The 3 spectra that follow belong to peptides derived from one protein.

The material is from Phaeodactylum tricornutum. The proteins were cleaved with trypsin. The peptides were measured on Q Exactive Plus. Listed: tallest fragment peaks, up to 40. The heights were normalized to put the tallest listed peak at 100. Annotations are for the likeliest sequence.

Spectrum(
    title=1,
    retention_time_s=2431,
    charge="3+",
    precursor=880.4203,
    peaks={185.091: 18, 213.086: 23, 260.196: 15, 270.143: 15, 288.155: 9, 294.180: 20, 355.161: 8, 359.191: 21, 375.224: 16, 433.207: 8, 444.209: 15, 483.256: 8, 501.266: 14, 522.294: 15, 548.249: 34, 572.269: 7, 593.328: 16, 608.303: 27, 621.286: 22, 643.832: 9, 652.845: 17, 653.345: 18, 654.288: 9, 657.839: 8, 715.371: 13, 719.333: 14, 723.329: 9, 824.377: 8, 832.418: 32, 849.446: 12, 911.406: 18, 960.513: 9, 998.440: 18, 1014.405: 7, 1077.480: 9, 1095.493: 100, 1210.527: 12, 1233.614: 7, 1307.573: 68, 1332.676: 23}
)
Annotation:
y2 +FK	294.180
y5 +NAE	608.303
y6 +D	723.329
y7 +T	824.377
y8 +S	911.406
y9 +S	998.440
y10 +P	1095.493
y10++	548.249
y11 +D	1210.527
y12 +P	1307.573
y12++	654.288
b4	444.209
b5 +Q	572.269
b6 +F	719.333
b7 +L	832.418
b8 +K	960.513
b11 +DGT	1233.614
b12 +V	1332.676
b13++ +P	715.371
y10-H2O	1077.480
b12-H2O++	657.839
PS internal	185.091
PD internal	213.086
Leading candidate: KAEDQFLKDGTVPDPSSTDNAEFK, 99%

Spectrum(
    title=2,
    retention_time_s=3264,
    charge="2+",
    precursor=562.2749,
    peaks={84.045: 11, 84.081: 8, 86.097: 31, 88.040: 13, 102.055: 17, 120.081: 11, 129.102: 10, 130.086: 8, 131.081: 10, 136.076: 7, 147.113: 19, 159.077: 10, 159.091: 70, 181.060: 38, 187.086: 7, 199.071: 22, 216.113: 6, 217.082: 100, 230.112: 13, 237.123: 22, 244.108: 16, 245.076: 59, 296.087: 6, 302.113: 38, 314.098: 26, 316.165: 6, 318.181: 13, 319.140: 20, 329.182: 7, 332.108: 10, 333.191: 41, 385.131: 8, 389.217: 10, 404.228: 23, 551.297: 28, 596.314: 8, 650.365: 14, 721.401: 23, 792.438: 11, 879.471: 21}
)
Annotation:
y1 +K	147.113
y2 +W	333.191
y3 +A	404.228
y4 +F	551.297
y5 +V	650.365
y6 +A	721.401
y7 +A	792.438
y8 +S	879.471
b2 +DE	245.076
b3 +S	332.108
y1-H2O	129.102
y1-NH3	130.086
y2-NH3	316.165
b3-H2O	314.098
b4-H2O	385.131
a1	88.040
a2	217.082
SA-CO internal	131.081
SA internal	159.077
SAA internal	230.112
AVF internal	318.181
SAAV internal	329.182
AAVF internal	389.217
imm E-H2O	84.045
imm K-NH3	84.081
imm E	102.055
imm F	120.081
imm W	159.091
Leading candidate: DESAAVFAWK, 99%

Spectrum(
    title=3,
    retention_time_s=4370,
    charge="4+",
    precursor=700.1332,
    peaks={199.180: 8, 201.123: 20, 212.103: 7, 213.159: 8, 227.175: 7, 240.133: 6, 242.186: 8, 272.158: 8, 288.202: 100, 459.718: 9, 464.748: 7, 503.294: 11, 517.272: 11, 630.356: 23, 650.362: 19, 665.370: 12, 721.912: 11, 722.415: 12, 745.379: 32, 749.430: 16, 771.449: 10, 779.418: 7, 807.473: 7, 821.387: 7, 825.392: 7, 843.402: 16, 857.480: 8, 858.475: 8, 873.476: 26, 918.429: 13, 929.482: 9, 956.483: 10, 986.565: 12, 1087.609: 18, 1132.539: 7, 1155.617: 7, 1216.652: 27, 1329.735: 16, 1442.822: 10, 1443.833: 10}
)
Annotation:
y2 +IR	288.202
y5 +GGD	517.272
y6 +L	630.356
y7 +D	745.379
y8 +K	873.476
y9 +L	986.565
y10 +T	1087.609
y11 +E	1216.652
y12 +I	1329.735
y12++	665.370
y13 +L	1442.822
y13++	721.912
y14++ +V	771.449
y16++ +TA	857.480
b2 +IS	201.123
b8	843.402
b9 +I	956.483
b3-H2O	240.133
b8-H2O	825.392
LI-CO internal	199.180
VL internal	213.159
LI internal	227.175
LK internal	242.186
TAV internal	272.158
y13++ 13C	722.415
y13 13C	1443.833
Leading candidate: ISGSLHM[Oxidation]TIQTAVLIETLKDLGGDIR, 99%

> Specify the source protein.
Adenosylhomocysteinase (PHATRDRAFT_18319, B7FT14).

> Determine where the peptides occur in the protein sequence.
ISGSLHMTIQTAVLIETLKDLGGDIR (49-74), DESAAVFAWK (94-103), KAEDQFLKDGTVPDPSSTDNAEFK (149-172).

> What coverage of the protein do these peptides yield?
Coverage 12% (60/481 residues).